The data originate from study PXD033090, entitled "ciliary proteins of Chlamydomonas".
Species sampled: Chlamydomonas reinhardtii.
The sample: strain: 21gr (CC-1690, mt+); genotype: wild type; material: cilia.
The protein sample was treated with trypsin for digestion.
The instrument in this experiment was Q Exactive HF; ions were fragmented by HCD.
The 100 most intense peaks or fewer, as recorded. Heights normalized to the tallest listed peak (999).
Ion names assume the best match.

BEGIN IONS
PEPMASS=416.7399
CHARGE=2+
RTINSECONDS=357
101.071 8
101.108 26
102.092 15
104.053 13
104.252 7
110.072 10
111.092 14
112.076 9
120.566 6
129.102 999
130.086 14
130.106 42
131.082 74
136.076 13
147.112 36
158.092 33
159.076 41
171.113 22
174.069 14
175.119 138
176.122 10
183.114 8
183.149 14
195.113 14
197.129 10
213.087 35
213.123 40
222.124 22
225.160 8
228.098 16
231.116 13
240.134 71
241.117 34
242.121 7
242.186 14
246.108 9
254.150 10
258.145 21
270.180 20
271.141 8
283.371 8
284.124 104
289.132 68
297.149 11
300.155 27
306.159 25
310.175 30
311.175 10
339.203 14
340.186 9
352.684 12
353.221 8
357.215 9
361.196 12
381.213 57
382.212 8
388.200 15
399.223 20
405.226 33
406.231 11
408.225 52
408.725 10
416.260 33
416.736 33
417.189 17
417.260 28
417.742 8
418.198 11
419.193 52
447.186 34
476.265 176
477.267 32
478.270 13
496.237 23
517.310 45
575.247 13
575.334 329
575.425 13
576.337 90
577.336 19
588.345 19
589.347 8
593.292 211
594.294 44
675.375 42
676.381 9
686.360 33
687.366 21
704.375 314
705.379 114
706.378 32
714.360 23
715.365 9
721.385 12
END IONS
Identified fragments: 575.334 = y5; 704.375 = y6; 476.265 = y4; 175.119 = y1; 705.379 = y6+i; 576.337 = y5+i; 240.134 = b2-H2O; 289.132 = y2-NH3; 408.225 = parent-NH3^2; 241.117 = b2-NH3; 416.736 = parent^2; 158.092 = y1-NH3; 686.360 = y6-H2O; 405.226 = y3; 477.267 = y4+i; 706.378 = y6+2i; 300.155 = internal EVA; 101.108 = a1; 306.159 = y2; 687.366 = y6-H2O+i; 258.145 = b2; 270.180 = internal VAV; 399.223 = internal EVAV; 577.336 = y5+2i; 388.200 = y3-NH3; 339.203 = b3-H2O; 104.053 = immonium M; 478.270 = y4+2i; 406.231 = y3+i; 176.122 = y1+i; 408.725 = parent-NH3^2+i; 357.215 = b3; 340.186 = b3-NH3; 242.121 = b2-NH3+i
Assignment: KEVAVMR
How sure: 99%
Modifications: none
Molecular formula: C35H65N11O10S
Intensity explained: 43%
Bond coverage: 6 of 6
Neutral mass: 831.465 Da
Stretches of unproven order: none